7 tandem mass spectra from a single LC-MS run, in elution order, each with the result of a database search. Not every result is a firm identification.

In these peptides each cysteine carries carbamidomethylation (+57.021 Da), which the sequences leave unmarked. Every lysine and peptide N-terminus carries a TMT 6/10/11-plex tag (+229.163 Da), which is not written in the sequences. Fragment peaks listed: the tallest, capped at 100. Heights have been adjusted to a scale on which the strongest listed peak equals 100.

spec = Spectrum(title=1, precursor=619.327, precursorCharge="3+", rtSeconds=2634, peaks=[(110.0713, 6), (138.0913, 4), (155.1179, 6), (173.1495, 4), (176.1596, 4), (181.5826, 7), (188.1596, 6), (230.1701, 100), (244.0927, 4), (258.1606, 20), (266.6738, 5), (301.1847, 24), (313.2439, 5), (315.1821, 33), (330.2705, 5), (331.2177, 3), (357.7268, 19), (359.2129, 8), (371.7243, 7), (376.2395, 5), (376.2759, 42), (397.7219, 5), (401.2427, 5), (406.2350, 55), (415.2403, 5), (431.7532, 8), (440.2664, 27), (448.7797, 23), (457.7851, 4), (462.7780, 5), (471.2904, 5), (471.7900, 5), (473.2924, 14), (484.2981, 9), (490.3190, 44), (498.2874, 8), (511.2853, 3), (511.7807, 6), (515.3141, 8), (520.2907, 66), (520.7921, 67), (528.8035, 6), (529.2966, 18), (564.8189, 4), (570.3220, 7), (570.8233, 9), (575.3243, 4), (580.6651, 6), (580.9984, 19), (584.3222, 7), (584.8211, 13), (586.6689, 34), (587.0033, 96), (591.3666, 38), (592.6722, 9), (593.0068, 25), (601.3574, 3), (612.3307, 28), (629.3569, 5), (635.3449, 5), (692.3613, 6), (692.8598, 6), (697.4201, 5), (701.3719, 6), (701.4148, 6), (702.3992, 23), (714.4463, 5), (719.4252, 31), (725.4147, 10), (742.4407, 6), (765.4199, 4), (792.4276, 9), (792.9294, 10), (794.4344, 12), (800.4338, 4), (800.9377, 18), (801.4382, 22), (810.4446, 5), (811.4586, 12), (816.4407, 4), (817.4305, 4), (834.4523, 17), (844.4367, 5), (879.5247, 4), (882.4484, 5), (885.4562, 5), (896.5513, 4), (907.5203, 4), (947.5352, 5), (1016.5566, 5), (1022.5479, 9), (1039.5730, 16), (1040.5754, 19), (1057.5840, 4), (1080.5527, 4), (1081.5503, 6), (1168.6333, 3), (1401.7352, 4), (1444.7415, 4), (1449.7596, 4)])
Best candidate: ERNIS(+79.97)IDQTNK
Match probability: 99%
Fragment assignments:
tag ion	230.17
internal-DQ	244.09
b2++	258.16
b3++	315.18
a1	331.22
b1	359.21
b4++	371.72
y1	376.28
b5-H3PO4++	406.24
b6-H3PO4++	462.78
y2-NH3	473.29
y2	490.32
b2-NH3	498.29
b2	515.31
b7-H3PO4++	520.29
b7-H3PO4++ 13C	520.79
b8-H3PO4++	584.32
precursor-H3PO4+++	586.67
y3	591.37
a3	601.36
b3-NH3	612.33
b3	629.36
y4-H2O	701.41
y4-NH3	702.40
a4	714.45
y4	719.43
b4-NH3	725.41
b4	742.44
b5-H3PO4	811.46
y5-H2O	816.44
y5-NH3	817.43
y5	834.45
y6	947.54
y7-H3PO4	1016.56
b7-H3PO4	1039.57
b7-H3PO4 13C	1040.58

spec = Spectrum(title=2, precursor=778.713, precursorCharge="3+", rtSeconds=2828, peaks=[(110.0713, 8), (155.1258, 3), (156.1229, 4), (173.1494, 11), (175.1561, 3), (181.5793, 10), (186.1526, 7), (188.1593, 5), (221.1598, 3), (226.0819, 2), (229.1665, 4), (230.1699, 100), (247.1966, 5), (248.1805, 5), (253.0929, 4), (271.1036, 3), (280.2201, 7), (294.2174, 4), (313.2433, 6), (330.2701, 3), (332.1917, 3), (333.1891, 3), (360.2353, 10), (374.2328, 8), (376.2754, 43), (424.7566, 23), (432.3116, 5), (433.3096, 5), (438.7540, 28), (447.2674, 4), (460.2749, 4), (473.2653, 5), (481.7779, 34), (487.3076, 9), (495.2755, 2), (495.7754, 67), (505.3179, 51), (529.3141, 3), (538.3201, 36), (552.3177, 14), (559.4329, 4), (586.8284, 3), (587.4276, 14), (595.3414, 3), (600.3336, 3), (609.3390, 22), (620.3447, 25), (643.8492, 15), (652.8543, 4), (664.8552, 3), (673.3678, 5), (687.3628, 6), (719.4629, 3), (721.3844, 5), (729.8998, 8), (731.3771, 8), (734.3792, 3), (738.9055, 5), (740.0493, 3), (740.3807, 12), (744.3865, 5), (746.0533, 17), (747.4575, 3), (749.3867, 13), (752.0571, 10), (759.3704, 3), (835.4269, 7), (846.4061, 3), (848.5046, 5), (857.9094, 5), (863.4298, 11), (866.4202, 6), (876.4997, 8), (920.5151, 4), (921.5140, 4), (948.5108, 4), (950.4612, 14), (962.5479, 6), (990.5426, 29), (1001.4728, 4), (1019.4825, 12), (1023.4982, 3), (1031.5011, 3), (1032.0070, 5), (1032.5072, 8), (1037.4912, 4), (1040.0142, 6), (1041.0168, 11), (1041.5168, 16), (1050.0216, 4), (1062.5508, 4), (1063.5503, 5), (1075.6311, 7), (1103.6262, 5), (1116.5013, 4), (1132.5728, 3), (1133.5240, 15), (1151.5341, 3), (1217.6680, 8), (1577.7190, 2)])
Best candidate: KCENINS(+79.97)SNEDEK
Match probability: 95%
Fragment assignments:
tag ion	230.17
b1++	294.22
b2++	374.23
y1	376.28
b3++	438.75
y2-H2O	487.31
b4++	495.78
y2	505.32
b5++	552.32
a1	559.43
b1	587.43
b6-H2O++	600.33
b6++	609.34
y3	620.34
b7-H3PO4++	643.85
b8-H3PO4++	687.36
a2	719.46
y4-H2O	731.38
b9-H3PO4++	744.39
precursor-H3PO4+++	746.05
b2	747.46
y4	749.39
y5-NH3	846.41
a3	848.50
y5	863.43
b11-H3PO4++	866.42
b3	876.50
y6	950.46
a4	962.55
b4	990.54
y7-H3PO4	1019.48
a5	1075.63
b5	1103.63
y8-H3PO4	1133.52
b6	1217.67

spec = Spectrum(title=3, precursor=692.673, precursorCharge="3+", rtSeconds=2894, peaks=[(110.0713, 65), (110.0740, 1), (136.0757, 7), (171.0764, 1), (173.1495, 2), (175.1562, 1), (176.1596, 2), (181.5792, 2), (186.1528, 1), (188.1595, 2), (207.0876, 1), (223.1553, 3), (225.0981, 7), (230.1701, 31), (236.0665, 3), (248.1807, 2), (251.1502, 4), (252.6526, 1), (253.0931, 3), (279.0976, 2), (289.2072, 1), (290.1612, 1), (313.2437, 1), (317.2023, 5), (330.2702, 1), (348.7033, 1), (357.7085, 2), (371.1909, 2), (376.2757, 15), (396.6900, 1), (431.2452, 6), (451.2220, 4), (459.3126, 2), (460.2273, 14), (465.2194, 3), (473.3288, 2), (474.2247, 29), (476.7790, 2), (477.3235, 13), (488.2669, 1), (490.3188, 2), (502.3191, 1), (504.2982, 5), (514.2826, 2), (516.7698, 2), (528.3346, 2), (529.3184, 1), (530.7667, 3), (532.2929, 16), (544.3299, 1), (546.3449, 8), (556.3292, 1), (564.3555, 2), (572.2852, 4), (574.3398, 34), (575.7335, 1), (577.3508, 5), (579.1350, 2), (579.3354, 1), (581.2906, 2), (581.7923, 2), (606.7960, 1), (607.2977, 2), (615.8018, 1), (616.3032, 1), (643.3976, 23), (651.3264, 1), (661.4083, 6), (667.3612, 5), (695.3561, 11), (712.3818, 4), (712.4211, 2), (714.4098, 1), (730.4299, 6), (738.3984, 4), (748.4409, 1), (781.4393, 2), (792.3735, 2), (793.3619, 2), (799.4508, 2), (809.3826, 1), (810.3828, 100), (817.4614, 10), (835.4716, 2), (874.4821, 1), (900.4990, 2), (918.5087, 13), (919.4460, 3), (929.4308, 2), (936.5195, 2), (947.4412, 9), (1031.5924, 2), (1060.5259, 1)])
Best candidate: SNTYDHLT(+79.97)SSPSTK
Match probability: 50%
Runners-up: SNTYDHLTS(+79.97)SPSTK (confidence 40%); SNTYDHLTSS(+79.97)PSTK (confidence 5%)
Same sequence; the site is what is uncertain.
Fragment assignments (first sequence):
imm(H)	110.07
imm(Y)	136.08
internal-HL-CO	223.16
internal-DH-CO	225.10
tag ion	230.17
internal-HL	251.15
internal-DH	253.09
internal-YD	279.10
a1	289.21
b1	317.20
y1	376.28
b2	431.25
y2-H2O	459.31
b6-H2O++	465.22
b6++	474.22
y2	477.32
a3	504.30
b3-H2O	514.28
b7++	530.77
b3	532.29
y3-H2O	546.34
y3	564.36
b8-H3PO4++	572.29
b9-H3PO4++	615.80
b9-H3PO4++ 13C	616.30
y4-H2O	643.40
y4	661.41
a4	667.36
b4	695.36
y5-H2O	730.43
y5	748.44
b5-H2O	792.37
b5-NH3	793.36
b5	810.38
y6-H2O	817.46
y6	835.47
y7-H3PO4	918.51
a6	919.45
b6-H2O	929.43
b6	947.44
y8-H3PO4	1031.59
b7	1060.53

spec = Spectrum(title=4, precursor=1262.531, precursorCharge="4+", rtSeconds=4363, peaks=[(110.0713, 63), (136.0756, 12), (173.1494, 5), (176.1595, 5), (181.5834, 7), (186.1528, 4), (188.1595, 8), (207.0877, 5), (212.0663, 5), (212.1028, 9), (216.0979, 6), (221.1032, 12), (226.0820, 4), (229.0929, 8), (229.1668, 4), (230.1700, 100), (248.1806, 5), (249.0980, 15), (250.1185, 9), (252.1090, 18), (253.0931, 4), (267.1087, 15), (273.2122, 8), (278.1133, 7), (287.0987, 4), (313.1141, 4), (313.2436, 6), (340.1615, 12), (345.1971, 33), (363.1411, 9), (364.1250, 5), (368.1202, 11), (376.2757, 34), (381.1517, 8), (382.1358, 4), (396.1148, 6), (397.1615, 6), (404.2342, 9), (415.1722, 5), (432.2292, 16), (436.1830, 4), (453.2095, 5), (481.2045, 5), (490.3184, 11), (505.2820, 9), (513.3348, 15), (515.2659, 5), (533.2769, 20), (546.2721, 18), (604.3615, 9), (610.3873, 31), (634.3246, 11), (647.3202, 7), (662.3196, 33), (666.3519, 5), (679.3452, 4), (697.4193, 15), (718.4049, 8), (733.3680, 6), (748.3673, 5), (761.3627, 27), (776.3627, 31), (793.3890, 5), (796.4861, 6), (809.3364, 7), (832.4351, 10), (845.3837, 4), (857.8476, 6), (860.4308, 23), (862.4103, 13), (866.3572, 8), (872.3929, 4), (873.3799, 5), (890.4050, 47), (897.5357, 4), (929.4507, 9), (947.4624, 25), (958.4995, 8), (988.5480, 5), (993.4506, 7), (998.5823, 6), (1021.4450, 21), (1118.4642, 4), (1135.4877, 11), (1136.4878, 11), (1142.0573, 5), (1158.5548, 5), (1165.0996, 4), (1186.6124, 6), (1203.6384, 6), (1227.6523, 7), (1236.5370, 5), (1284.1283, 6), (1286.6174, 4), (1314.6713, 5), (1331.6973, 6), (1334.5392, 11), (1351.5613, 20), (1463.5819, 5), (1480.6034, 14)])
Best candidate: DSTENNMNTDEHNYYNNGNIS(+79.97)S(+79.97)NDLENNIQTNNRNNNK
Match probability: 35%
Runners-up: DSTENNMNTDEHNY(+79.97)YNNGNIS(+79.97)SNDLENNIQTNNRNNNK (confidence 15%); DSTENNMNTDEHNY(+79.97)YNNGNISS(+79.97)NDLENNIQTNNRNNNK (confidence 15%); DSTENNMNTDEHNYY(+79.97)NNGNIS(+79.97)SNDLENNIQTNNRNNNK (confidence 15%)
Same sequence; the site is what is uncertain.
Fragment assignments (first sequence):
imm(H)	110.07
imm(Y)	136.08
internal-NT	216.10
internal-NN	229.09
tag ion	230.17
internal-EH-H2O	249.10
internal-NY-CO	250.12
internal-HN	252.11
internal-EH	267.11
internal-NY	278.11
b1	345.20
internal-EHN-H2O	363.14
internal-DEH-H2O	364.13
y1	376.28
internal-EHN	381.15
internal-DEH	382.14
a2	404.23
internal-HNY	415.17
b2	432.23
y2	490.32
a3	505.28
b3-H2O	515.27
b3	533.28
y3	604.36
a4	634.32
b4	662.32
y9++	666.35
y4	718.40
a5	748.37
b5	776.36
b12++	809.34
b13-NH3++	857.85
a6	862.41
b13++	866.36
b6-H2O	872.39
b6-NH3	873.38
b6	890.41
y6	988.55
a7	993.45
b7	1021.45
b8-NH3	1118.46
b8	1135.49
b8 13C	1136.49
y8-NH3	1186.61
y8	1203.64
b9	1236.54
y9-NH3	1314.67
y9	1331.70
b10-NH3	1334.54
b10	1351.56
b11-NH3	1463.58
b11	1480.60

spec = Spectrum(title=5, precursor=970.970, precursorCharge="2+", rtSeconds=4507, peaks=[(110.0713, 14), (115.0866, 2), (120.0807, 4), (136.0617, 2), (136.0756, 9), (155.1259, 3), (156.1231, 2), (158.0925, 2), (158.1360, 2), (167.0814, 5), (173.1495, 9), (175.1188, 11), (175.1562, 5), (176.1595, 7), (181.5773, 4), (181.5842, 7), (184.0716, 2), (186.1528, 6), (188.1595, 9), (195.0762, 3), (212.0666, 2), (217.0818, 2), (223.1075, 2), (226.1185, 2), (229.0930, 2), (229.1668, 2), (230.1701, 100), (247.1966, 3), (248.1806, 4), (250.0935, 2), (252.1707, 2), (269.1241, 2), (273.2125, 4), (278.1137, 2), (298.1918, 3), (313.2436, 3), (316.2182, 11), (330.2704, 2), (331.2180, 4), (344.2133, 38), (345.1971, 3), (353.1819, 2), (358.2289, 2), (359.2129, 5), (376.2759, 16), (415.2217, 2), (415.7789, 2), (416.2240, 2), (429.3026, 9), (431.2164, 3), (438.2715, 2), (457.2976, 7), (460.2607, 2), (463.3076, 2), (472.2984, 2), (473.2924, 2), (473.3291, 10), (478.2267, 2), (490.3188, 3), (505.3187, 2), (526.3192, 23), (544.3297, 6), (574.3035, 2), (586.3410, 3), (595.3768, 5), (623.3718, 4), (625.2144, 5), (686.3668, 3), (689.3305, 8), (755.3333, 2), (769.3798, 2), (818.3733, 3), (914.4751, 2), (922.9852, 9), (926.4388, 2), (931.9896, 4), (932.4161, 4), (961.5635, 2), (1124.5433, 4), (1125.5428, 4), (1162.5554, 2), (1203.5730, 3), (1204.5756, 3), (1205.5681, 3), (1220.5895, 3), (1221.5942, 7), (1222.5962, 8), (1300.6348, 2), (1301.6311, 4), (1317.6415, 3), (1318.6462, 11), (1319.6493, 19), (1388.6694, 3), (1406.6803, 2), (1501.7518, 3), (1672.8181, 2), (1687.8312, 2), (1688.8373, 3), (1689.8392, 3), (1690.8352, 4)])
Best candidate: NIS(+79.97)PPPTGINYSSER
Match probability: 99%
Fragment assignments:
imm(Y)	136.08
y1-NH3	158.09
y1	175.12
tag ion	230.17
a1	316.22
b1	344.21
internal-PPTG	353.18
a2	429.30
b2	457.30
y4	478.23
b3-H3PO4	526.32
b4-H3PO4	623.37
y6	755.33
y11-NH3	1203.57
y11-NH3 13C	1204.58
y11	1220.59
y12	1317.64

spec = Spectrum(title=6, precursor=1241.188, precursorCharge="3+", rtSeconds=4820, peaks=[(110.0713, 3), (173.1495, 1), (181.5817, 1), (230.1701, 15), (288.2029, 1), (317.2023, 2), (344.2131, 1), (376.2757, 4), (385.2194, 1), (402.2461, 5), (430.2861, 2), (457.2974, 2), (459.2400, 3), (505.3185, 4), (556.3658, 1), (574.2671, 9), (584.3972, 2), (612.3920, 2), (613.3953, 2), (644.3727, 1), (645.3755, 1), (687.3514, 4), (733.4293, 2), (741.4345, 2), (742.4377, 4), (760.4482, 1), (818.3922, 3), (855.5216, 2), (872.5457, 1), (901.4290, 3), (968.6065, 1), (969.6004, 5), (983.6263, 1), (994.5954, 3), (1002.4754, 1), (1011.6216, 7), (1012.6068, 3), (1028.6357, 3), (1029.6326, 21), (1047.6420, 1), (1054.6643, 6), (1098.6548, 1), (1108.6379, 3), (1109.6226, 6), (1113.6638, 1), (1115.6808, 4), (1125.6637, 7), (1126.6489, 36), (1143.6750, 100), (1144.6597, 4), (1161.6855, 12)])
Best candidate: NDDIMM(+15.99)T(+79.97)PNNNHNNNTEDFSDDDLDEK
Match probability: 50%
Runners-up: NDDIMM(+15.99)TPNNNHNNNTEDFS(+79.97)DDDLDEK (confidence 25%); NDDIMM(+15.99)TPNNNHNNNT(+79.97)EDFSDDDLDEK (confidence 10%)
Same sequence; the site is what is uncertain.
Fragment assignments (first sequence):
imm(H)	110.07
tag ion	230.17
b1	344.21
y1	376.28
b2	459.24
y2	505.32
b3	574.27
b4	687.35
y4	733.43
b5	818.39
b6-CH4SO	901.43

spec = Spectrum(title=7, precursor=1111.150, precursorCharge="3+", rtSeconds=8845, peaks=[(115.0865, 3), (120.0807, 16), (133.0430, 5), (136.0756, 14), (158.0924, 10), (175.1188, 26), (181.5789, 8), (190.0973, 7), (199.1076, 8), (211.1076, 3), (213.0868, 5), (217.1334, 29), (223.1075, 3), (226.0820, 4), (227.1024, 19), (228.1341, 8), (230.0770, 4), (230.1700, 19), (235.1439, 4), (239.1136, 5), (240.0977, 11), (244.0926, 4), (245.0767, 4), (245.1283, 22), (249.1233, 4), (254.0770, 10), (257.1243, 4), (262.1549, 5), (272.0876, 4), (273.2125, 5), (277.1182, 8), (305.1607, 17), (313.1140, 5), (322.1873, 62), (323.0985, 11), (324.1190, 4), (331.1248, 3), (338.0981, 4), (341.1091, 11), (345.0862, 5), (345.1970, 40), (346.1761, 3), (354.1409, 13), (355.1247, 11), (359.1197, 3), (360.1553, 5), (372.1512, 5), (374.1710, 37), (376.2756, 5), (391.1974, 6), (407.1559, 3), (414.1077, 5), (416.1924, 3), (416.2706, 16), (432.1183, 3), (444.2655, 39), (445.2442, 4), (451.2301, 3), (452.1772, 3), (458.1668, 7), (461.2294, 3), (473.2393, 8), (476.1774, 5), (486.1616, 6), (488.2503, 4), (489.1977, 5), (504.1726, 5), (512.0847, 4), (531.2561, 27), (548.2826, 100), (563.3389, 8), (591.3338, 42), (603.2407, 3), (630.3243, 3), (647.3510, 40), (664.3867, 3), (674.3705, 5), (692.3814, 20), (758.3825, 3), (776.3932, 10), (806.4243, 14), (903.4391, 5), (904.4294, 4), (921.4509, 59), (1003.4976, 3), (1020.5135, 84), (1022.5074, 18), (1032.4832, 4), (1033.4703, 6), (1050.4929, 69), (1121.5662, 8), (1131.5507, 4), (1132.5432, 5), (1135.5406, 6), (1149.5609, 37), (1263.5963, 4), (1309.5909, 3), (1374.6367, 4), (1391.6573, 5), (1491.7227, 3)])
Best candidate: DVFTNDEVCSDS(+79.97)YVQQDPFEVPEFR
Match probability: 45%
Runners-up: DVFTNDEVCS(+79.97)DSYVQQDPFEVPEFR (confidence 40%); DVFTNDEVCSDSY(+79.97)VQQDPFEVPEFR (confidence 15%)
Same sequence; the site is what is uncertain.
Fragment assignments (first sequence):
imm(F)	120.08
imm(C(cam))	133.04
imm(Y)	136.08
y1-NH3	158.09
y1	175.12
internal-PE-CO	199.11
internal-DP	213.09
internal-PF-CO	217.13
internal-PE	227.10
internal-VQ	228.13
internal-ND	230.08
tag ion	230.17
internal-QD	244.09
internal-DE	245.08
internal-PF	245.13
internal-FT	249.12
internal-QQ	257.12
internal-FE	277.12
y2-NH3	305.16
internal-TND-H2O	313.11
y2	322.19
internal-TND	331.12
internal-NDE-H2O	341.11
b1	345.20
internal-NDE	359.12
internal-DPF	360.16
internal-QQD	372.15
internal-PFE	374.17
internal-YVQ	391.20
a2	416.27
b2	444.27
y3	451.23
internal-PFEV	473.24
internal-EVCS	476.18
internal-DPFE	489.20
internal-DEVC	504.17
y4-NH3	531.26
y4	548.28
a3	563.34
b3	591.33
y5-NH3	630.32
y5	647.35
a4	664.39
b4-H2O	674.37
b4	692.38
y6-H2O	758.38
y6	776.39
b5	806.42
b6-H2O	903.44
b6-NH3	904.43
b6	921.45
y8	1020.51
b7-H2O	1032.48
b7-NH3	1033.47
b7	1050.49
a8	1121.57
b8-H2O	1131.55
b8-NH3	1132.54
y9	1135.54
b8	1149.56
y10	1263.60
b9	1309.59
y11-NH3	1374.64
y11	1391.66

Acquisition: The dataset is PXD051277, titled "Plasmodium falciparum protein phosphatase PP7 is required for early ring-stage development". This sample is of Plasmodium falciparum 3D7 origin. Recorded for this sample: strain: 3D7 DiCre PP7-HA:loxP; material: schizonts (saponin-lysed parasite pellet); medium: RPMI 1640 with Albumax II in human erythrocytes; extract: SMOAC phosphopeptide enrichment, basic reversed-phase fractionation; tmt channels: vehicle (DMSO) vs rapamycin-induced PP7 disruption, 5 each; fraction: fraction 4. Digestion was done with trypsin. Measured on Orbitrap Eclipse (HCD).